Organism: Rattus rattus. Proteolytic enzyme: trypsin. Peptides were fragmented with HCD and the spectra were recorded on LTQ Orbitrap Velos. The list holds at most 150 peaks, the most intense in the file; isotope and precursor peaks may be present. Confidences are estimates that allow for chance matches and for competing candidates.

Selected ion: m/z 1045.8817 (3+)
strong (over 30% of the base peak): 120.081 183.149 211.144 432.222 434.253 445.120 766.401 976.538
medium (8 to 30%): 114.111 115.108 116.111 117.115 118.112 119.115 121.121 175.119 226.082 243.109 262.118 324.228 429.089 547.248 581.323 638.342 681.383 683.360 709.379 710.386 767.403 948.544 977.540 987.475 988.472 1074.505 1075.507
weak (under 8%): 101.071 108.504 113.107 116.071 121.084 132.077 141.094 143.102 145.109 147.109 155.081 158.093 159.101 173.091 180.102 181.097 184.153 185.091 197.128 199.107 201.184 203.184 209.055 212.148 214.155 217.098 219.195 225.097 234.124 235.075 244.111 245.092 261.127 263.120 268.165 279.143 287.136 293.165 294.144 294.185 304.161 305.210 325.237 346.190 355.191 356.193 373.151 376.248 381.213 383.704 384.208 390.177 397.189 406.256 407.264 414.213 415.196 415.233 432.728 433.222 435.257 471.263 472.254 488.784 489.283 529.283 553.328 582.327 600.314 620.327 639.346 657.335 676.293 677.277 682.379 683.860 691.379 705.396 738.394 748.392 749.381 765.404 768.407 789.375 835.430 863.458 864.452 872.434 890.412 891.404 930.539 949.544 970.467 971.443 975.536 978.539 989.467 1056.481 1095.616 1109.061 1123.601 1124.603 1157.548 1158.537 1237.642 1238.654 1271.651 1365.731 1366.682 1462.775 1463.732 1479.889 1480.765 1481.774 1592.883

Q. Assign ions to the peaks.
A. 175.12 y1 +R, 304.16 y2 +E, 432.22 y3 +Q, 547.25 y4 +D, 676.29 y5 +E, 789.38 y6 +L, 890.41 y7 +T, 987.48 y8 +P, 1074.51 y9 +S, 434.25 b1 +[+304.2054]-E, 581.32 b2 +F, 638.34 b3 +G, 709.38 b4 +A, 766.40 b5 +G, 863.46 b6 +P, 976.54 b7 +L, 1123.60 b8 +F, 1237.64 b9 +N, 1365.73 b10 +Q, 158.09 y1-NH3, 287.14 y2-NH3, 414.21 y3-H2O, 415.20 y3-NH3, 970.47 y8-NH3, 1056.48 y9-H2O, 1157.55 y10-CH4SO, 1480.77 y13-CH4SO, 620.33 b3-H2O, 691.38 b4-H2O, 748.39 b5-H2O, 406.26 a1, 553.33 a2, 681.38 a4, 948.54 a7, 1095.62 a8, 155.08 int. GP, 181.10 int. PT-H2O, 183.15 int. PL-CO, 185.09 int. SP, 199.11 int. PT, 211.14 int. PL, 234.12 int. FN-CO, 235.08 int. M[+15.9949]S, 243.11 int. NQ, 261.13 int. LM[+15.9949], 262.12 int. FN, 268.17 int. GPL, 324.23 int. ILP, 356.19 int. NQI, 390.18 int. FNQ, 415.23 int. GPLF, 471.26 int. PLLM[+15.9949], 472.25 int. PLFN, 600.31 int. PLFNQ, 101.07 Imm-Q, 305.21 cleaved tag, 113.11 reporter ion, 114.11 reporter ion, 115.11 reporter ion, 116.11 reporter ion, 117.12 reporter ion, 118.11 reporter ion, 119.12 reporter ion, 121.12 reporter ion, 184.15 int. PL-CO M+1, 212.15 int. PL M+1, 244.11 int. NQ M+1, 263.12 int. FN M+1, 325.24 int. ILP M+1, 407.26 a1 M+1, 433.22 y3 M+1, 435.26 b1 M+1, 582.33 b2 M+1, 639.35 b3 M+1, 682.38 a4 M+1, 710.39 b4 M+1, 767.40 b5 M+1, 768.41 b5 M+2, 864.45 b6 M+1, 891.40 y7 M+1, 949.54 a7 M+1, 977.54 b7 M+1, 978.54 b7 M+2, 988.47 y8 M+1, 989.47 y8 M+2, 1075.51 y9 M+1, 1124.60 b8 M+1, 1158.54 y10-CH4SO M+1, 1238.65 b9 M+1, 1481.77 y13-CH4SO M+1

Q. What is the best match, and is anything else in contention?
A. [+304.2054]-EFGAGPLFNQILPLLM[+15.9949]SPTLEDQER (99%)

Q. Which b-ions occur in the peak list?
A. b1, b2, b3, b4, b5, b6, b7, b8, b9 and b10.

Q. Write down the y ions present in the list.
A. y1, y2, y3, y4, y5, y6, y7, y8 and y9.

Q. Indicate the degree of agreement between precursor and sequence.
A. The computed m/z is 1045.8828; the error is therefore -1.0 ppm.